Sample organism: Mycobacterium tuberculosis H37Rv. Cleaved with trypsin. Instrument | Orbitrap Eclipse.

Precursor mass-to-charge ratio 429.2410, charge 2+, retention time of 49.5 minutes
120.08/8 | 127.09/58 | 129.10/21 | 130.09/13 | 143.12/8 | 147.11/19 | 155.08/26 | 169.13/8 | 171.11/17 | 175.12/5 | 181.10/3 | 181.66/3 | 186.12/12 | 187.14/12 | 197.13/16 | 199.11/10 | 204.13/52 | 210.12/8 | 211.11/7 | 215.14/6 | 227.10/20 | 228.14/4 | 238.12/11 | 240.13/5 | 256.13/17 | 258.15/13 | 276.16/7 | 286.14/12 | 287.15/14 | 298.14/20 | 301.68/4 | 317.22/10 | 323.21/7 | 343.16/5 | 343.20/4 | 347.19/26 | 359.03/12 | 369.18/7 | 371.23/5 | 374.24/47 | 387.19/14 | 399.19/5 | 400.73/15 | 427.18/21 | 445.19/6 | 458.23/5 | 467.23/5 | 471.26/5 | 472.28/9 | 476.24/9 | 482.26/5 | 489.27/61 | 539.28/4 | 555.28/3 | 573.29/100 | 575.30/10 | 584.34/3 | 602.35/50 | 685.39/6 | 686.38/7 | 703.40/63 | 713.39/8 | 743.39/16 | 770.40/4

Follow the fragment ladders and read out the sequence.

Taking the precursor at m/z 429.2410 with its charge of 2+, we get a neutral mass of 856.467 Da.

y ladder from the C-terminus, baseline water + proton = 19.018:
y1 147.11: +128.09 = K
y2 204.13: +57.02 = G
y3 317.22: +113.09 = L/I
y4 374.24: +57.02 = G
y5 489.27: +115.03 = D
y6 602.35: +113.08 = L/I
y7 703.40: +101.05 = T
What remains between the final y ion and the whole peptide (MH+)? 154.07 = a gap, perhaps G + P

b series, N-terminal end first, starting from the mass of a proton (1.007):
b2 155.08: +154.07 = a gap, perhaps G + P
b3 256.13: +101.05 = T

Together the steps give {154.07}TLDGLGK, with each open stretch written as its mass. Read L as L or I.

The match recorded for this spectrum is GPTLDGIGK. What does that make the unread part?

154.07: GP, 154.074 by calculation
Calculated mass 856.465 Da; observed 856.467 Da.

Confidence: 0.99
Fragment assignments:
mz,ion
127.09,a2
129.10,y1-H2O
130.09,y1-NH3
143.12,GI-CO internal
147.11,y1
155.08,b2
171.11,GI internal
181.10,PT-H2O internal
186.12,y2-H2O
187.14,TL-CO internal
197.13,TL-H2O internal
199.11,PT internal
204.13,y2
215.14,TL internal
228.14,a3
238.12,b3-H2O
256.13,b3
286.14,LDG internal
301.68,y6²⁺
317.22,y3
343.16,DGIG internal
343.20,y7-H2O²⁺
374.24,y4
387.19,TLDG internal
400.73,y8²⁺
471.26,y5-H2O
489.27,y5
584.34,y6-H2O
602.35,y6
685.39,y7-H2O
686.38,y7-NH3
703.40,y7